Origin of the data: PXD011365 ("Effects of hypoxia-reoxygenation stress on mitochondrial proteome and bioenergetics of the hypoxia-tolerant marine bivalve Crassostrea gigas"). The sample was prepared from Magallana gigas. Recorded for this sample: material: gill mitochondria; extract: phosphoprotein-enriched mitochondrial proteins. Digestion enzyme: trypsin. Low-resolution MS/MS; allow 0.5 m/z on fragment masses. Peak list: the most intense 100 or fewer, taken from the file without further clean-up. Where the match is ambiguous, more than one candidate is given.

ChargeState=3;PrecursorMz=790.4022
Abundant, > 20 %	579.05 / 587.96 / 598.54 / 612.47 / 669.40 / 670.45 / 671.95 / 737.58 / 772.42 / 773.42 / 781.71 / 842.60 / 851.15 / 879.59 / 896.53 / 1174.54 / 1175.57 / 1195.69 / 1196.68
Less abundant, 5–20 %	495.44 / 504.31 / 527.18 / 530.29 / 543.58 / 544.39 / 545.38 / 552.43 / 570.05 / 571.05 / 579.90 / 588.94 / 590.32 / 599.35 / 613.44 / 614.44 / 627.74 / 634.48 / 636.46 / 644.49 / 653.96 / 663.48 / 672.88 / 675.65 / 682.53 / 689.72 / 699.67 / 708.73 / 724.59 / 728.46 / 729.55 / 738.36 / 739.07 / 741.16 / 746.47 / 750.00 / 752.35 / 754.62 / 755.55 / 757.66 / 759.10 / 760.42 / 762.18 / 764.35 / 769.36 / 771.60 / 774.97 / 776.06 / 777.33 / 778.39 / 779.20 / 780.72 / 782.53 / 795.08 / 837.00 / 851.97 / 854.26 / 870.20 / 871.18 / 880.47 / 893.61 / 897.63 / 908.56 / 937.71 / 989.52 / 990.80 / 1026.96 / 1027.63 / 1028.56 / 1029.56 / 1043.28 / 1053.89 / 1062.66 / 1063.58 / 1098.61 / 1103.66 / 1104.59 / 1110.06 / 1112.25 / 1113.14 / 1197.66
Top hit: KRPSGSSSSDNAPAMNIGPPTAVK
Match confidence: confident, 99%
Modifications: none; Precursor error: +1.8 ppm; Backbone bonds with an ion: 10 of 23; Measured neutral mass: 2368.185 Da; Residues whose order the peaks leave open: K1-D10, N11-A12, P19-T21, V23-K24
Annotated peaks: b10(2+) 495.44, b12(2+) 587.96, y12(2+) 598.54, y6 612.47, b13(2+) 636.46, y7 669.40, y7 iso1 670.45, b14(2+) 671.95, b15-H2O(2+) 728.46, b15(2+) 737.58, y8 782.53, b17(2+) 851.15, b18(2+) 879.59, y9 896.53, y9 iso1 897.63, b10 989.52, b21(2+) 1026.96, y10 1027.63, y10 iso1 1028.56, b22(2+) 1062.66, y11 1098.61, b23(2+) or y23-H2O(2+) 1112.25, b12 1174.54, b12 iso1 1175.57, y12 1195.69, y12 iso1 1196.68